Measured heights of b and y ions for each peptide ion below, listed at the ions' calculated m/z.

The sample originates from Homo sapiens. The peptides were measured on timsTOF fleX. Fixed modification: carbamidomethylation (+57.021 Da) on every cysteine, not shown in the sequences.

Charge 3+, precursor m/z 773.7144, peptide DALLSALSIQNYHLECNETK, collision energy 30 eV
187.071 28 b2
248.160 66 y2
300.155 74 b3
413.239 26 b4
500.271 49 b5
571.309 32 b6
651.277 37 y5
684.393 53 b7
718.317 54 y11++
771.425 40 b8
774.859 5 y12++
818.375 82 y13++
874.917 49 y14++
884.509 26 b9
910.436 63 y15++
953.952 100 y16++
1010.494 66 y17++
1012.567 29 b10
1030.462 50 y8
1126.610 23 b11

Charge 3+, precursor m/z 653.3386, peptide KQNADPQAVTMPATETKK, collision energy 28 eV
427.212 96 b8++
442.241 64 b4
503.766 96 y9++
505.298 48 y4
527.270 57 b10++
557.268 50 b5
652.848 55 y12++
654.321 64 b6
758.887 100 y14++
774.436 74 y7
782.379 8 b7
853.416 65 b8
905.476 47 y8
1006.524 20 y9
1176.629 47 y11

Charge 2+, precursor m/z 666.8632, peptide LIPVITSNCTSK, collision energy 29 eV
234.145 78 y2
324.228 12 b3
696.298 48 y6
797.346 26 y7
910.430 64 y8
1009.498 44 y9
1106.551 100 y10

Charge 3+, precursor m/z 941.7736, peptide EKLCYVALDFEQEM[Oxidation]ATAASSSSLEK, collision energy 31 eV
476.271 36 y4
650.336 45 y6
664.306 100 y13++
694.323 70 b5
728.335 58 y14++
737.368 94 y7
793.391 79 b6
808.405 63 y8
864.428 66 b7
866.391 80 y16++
879.442 59 y9
886.897 43 b14++
922.416 58 b15++
923.904 55 y17++
972.940 88 b16++
977.512 10 b8
980.446 45 y18++
980.490 33 y10
1008.458 36 b17++
1015.965 62 y19++
1051.527 53 y11
1065.499 67 y20++
1087.493 65 b19++
1239.608 34 b10
1327.605 35 y13
1368.650 38 b11

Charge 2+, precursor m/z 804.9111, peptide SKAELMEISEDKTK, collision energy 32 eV
529.298 12 b5
660.339 11 b6
707.357 36 y6
820.441 25 y7
902.465 54 b8
949.484 36 y8
1193.608 100 y10
1361.662 48 b12

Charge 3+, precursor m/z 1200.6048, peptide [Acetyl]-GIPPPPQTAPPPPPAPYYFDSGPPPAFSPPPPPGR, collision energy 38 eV
729.393 100 b7
1072.018 70 y20++
1156.063 83 y22++
1204.589 75 y23++
1457.779 27 b15

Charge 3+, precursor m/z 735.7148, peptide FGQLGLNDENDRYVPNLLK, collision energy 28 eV
333.156 84 b3
446.240 33 b4
503.261 75 b5
584.377 46 y5
680.865 68 y11++
683.445 45 y6
730.388 62 b7
795.400 75 y13++
851.942 67 y14++
880.452 100 y15++
936.994 54 y16++
973.474 82 b17++
1030.016 27 b18++

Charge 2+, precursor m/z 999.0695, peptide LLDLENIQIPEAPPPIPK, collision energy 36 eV
551.355 49 y5
584.329 38 b5
648.408 100 y6
698.372 73 b6
719.445 33 y7
811.456 49 b7
939.515 76 b8
945.540 68 y9
1052.599 37 b9
1058.625 34 y10
1186.683 48 y11
1299.767 47 y12
1349.731 26 b12
1446.784 54 b13
1543.837 29 b14

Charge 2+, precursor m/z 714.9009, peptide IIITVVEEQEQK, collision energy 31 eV
227.175 54 b2
275.171 18 y2
340.259 23 b3
404.214 17 y3
441.307 7 b4
532.273 18 y4
540.376 42 b5
639.444 21 b6
661.315 10 y5
768.487 42 b7
790.358 31 y6
889.426 100 y7
897.529 14 b8
988.495 16 y8
1025.588 10 b9
1089.542 31 y9
1154.630 6 b10
1202.626 20 y10

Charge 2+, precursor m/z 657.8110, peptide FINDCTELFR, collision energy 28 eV
261.160 52 b2
322.187 42 y2
375.203 32 b3
435.271 51 y3
490.230 47 b4
564.314 49 y4
650.260 21 b5
665.362 62 y5
751.308 30 b6
825.392 39 y6
880.351 29 b7
940.419 38 y7
1054.462 100 y8
1140.503 25 b9
1167.546 30 y9

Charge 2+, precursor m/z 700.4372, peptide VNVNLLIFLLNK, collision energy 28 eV
214.119 60 b2
261.156 47 y2
313.187 26 b3
374.240 90 y3
427.230 51 b4
487.324 57 y4
540.314 32 b5
634.392 100 y5
653.398 41 b6
747.476 49 y6
766.482 61 b7
860.560 50 y7
913.551 35 b8
973.644 65 y8
1087.687 20 y9
1186.756 52 y10
1300.799 49 y11

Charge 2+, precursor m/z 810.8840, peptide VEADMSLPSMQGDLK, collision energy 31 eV
260.197 57 y2
375.224 61 y3
415.182 56 b4
432.245 32 y4
546.223 30 b5
560.304 56 y5
633.255 36 b6
746.339 100 b7
875.429 50 y8
988.513 70 y9
1075.545 71 y10
1189.523 38 b11
1206.586 73 y11
1321.613 23 y12
1392.650 43 y13

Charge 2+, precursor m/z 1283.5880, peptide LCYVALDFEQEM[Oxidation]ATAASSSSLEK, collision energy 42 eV
276.155 42 y2
563.304 45 y5
607.291 92 b5
737.368 30 y7
808.405 36 y8
835.402 20 b7
879.442 35 y9
980.490 33 y10
982.470 100 b8
1586.687 45 b13

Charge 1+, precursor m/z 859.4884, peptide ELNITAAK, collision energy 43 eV
289.187 76 y3
357.177 72 b3
390.235 100 y4
470.261 85 b4
571.309 29 b5
617.362 49 y6
642.346 15 b6
713.383 77 b7